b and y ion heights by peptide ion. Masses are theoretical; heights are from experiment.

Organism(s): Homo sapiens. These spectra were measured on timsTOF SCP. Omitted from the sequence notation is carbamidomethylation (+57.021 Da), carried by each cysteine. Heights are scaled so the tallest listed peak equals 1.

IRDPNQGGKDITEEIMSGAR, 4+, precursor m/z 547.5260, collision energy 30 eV
303.18:0.76 = y3
382.19:0.27 = y7++
385.22:0.17 = b3
390.21:0.71 = y4
391.20:0.35 = b7++
482.27:0.23 = b4
483.76:0.31 = b9++
521.25:1.00 = y5
541.27:0.60 = b10++
596.32:0.33 = b5
597.81:0.40 = b11++
634.33:0.57 = y6
648.34:0.32 = b12++
703.85:0.39 = y13++
712.86:0.46 = b13++
724.37:0.21 = b6
763.38:0.35 = y7
777.38:0.53 = b14++
781.40:0.33 = b7
833.92:0.32 = b15++
838.42:0.13 = b8
853.41:0.46 = y16++
892.42:0.21 = y8
899.44:0.29 = b16++
966.51:0.17 = b9
1106.55:0.03 = y10
1194.62:0.17 = b11
1295.67:0.07 = b12

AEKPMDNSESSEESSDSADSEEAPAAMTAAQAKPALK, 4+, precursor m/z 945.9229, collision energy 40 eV
428.29:0.35 = y4
499.80:0.81 = y10++
588.75:0.13 = b11++
627.42:0.23 = y6
684.89:1.00 = y14++
717.79:0.59 = b13++
720.41:0.48 = y15++
784.93:0.77 = y16++
826.51:0.32 = y8
849.45:0.54 = y17++
862.33:0.47 = b16++
892.96:0.13 = y18++
897.55:0.28 = y9
941.37:0.49 = b18++
950.48:0.32 = y19++
986.00:0.81 = y20++
998.60:0.29 = y10
998.88:0.36 = b19++
1002.42:0.44 = b9
1029.51:0.93 = y21++
1087.03:0.37 = y22++
1089.45:0.43 = b10
1106.92:0.44 = b21++
1130.54:0.47 = y23++
1176.48:0.40 = b11
1238.58:0.60 = y25++
1346.62:0.48 = y27++
1368.77:0.07 = y14

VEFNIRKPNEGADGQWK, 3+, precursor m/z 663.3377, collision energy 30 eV
229.12:0.44 = b2
333.19:0.62 = y2
376.19:0.42 = b3
492.78:0.38 = b8++
518.27:1.00 = y4
603.31:0.17 = b5
615.30:0.75 = y11++
633.30:0.39 = y5
693.35:0.47 = y12++
704.34:0.32 = y6
735.87:0.65 = b13++
749.89:0.42 = y13++
761.36:0.45 = y7
806.91:0.48 = y14++
828.41:0.60 = b15++
880.45:0.66 = y15++
887.51:0.31 = b7
890.40:0.41 = y8
921.45:0.59 = b16++
944.97:0.56 = y16++
1004.44:0.26 = y9
1101.50:0.50 = y10

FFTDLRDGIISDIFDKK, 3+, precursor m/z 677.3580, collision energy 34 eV
269.16:0.51 = y4++
275.21:1.00 = y2
295.14:0.60 = b2
426.73:0.99 = y7++
448.22:0.51 = b7++
483.27:0.40 = y8++
537.30:0.38 = y4
625.83:0.53 = y11++
650.39:0.53 = y5
760.43:0.77 = y13++
765.41:0.45 = y6
817.94:0.71 = y14++
852.45:0.30 = y7
868.46:0.54 = y15++
942.00:0.62 = y16++
942.48:0.67 = b16++
965.53:0.63 = y8
1065.54:0.29 = b9

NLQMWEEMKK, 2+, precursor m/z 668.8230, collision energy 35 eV
228.13:0.67 = b2
275.21:1.00 = y2
356.19:0.79 = b3
406.25:0.33 = y3
487.23:0.65 = b4
535.29:0.62 = y4
664.33:0.44 = y5
673.31:0.14 = b5
802.36:0.40 = b6
850.41:0.40 = y6
931.40:0.26 = b7
981.45:0.90 = y7
1109.51:0.66 = y8

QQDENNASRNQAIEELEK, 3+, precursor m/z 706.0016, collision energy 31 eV
276.16:0.46 = y2
372.15:0.93 = b3
389.24:0.49 = y3
501.19:0.24 = b4
518.28:0.42 = y4
579.25:0.60 = b10++
615.24:0.66 = b5
615.33:0.66 = y10++
643.28:0.78 = b11++
647.32:0.47 = y5
658.84:0.51 = y11++
678.80:0.08 = b12++
694.36:0.66 = y12++
751.38:0.69 = y13++
760.41:0.31 = y6
808.41:0.84 = y14++
831.45:0.64 = y7
872.93:0.87 = y15++
930.44:1.00 = y16++
994.47:0.54 = y17++
1073.55:0.18 = y9

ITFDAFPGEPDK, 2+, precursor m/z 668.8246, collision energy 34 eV
215.14:0.32 = b2
359.19:0.33 = y3
362.21:0.25 = b3
477.23:0.14 = b4
488.24:0.24 = y4
545.26:0.24 = y5
548.27:0.06 = b5
642.31:1.00 = y6
695.34:0.15 = b6
789.38:0.44 = y7
792.39:0.11 = b7
860.41:0.21 = y8
975.44:0.31 = y9
1075.51:0.06 = b10
1122.51:0.35 = y10
1223.56:0.17 = y11

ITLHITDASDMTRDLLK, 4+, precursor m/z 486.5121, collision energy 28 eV
465.28:0.77 = b4
488.31:0.74 = y4
496.27:1.00 = y8++
534.27:0.16 = b10++
575.30:0.80 = y10++
578.37:0.53 = b5
683.34:0.55 = y12++
739.88:0.21 = y13++
745.46:0.50 = y6
842.42:0.74 = b15++
864.95:0.48 = y15++
865.48:0.52 = b8
876.50:0.45 = y7

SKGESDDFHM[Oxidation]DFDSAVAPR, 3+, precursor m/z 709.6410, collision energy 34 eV
273.16:0.42 = b3
343.21:0.67 = y3
402.20:0.74 = b4
442.28:1.00 = y4
489.23:0.06 = b5
502.21:0.83 = b9++
513.31:0.63 = y5
575.73:0.79 = b10++
600.35:0.52 = y6
631.29:0.91 = y11++
633.24:0.70 = b11++
704.82:0.69 = y12++
706.77:0.70 = b12++
715.37:0.37 = y7
719.28:0.70 = b7
762.33:0.31 = y13++
819.85:0.71 = y14++
843.32:0.46 = b15++
862.44:0.41 = y8
863.36:0.61 = y15++
866.35:0.45 = b8
927.88:0.26 = y16++
956.39:0.75 = y17++
977.47:0.28 = y9
1003.41:0.44 = b9
1124.50:0.16 = y10

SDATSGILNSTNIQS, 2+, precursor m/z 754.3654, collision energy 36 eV
274.10:1.00 = b3
347.19:0.83 = y3
375.15:0.93 = b4
462.18:0.19 = b5
519.20:0.78 = b6
632.29:0.55 = b7
649.32:0.94 = y6
745.37:0.89 = b8
763.36:0.96 = y7
859.42:0.81 = b9
876.44:1.00 = y8
946.45:0.59 = b10
1047.50:0.61 = b11
1161.54:0.32 = b12
1234.63:0.65 = y12
1274.62:0.70 = b13

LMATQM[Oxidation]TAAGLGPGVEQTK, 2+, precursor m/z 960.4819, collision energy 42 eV
376.22:0.88 = y3
417.22:0.84 = b4
505.26:0.67 = y4
692.31:0.56 = b6
758.40:0.97 = y7
815.43:0.58 = y8
864.40:0.31 = b8
935.43:0.63 = b9
985.53:1.00 = y10
1056.57:0.44 = y11
1105.54:0.84 = b11
1127.61:0.33 = y12